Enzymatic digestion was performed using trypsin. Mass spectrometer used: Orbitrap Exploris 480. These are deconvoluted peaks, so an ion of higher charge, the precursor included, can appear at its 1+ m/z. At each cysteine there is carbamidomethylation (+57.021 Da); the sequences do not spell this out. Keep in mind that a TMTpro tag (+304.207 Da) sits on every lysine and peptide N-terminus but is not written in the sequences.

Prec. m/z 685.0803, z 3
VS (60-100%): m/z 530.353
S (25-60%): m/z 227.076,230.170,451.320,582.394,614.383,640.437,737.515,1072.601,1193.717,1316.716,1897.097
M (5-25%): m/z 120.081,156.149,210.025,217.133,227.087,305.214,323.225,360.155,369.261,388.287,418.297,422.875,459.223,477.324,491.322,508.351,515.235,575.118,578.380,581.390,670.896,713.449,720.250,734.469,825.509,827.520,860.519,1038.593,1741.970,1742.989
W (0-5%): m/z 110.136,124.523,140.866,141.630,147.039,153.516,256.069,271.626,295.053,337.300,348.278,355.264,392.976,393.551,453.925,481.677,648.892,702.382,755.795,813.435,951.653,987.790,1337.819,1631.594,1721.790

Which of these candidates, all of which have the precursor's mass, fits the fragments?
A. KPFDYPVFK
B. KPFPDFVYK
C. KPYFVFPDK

Candidate B. b and y ions matched in the spectrum: 6 for A, 11 for B and 4 for C.

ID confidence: firm
Marked peaks:
120.08 immonium F
305.21 cleaved tag
360.16 int(FPD)
369.26 b1++
451.32 y1
459.22 int(PDFV)
491.32 b3++
614.38 y2
670.90 b6++
713.45 y3
737.52 b1
860.52 y4
1072.60 y6
1193.72 b5
1316.72 y8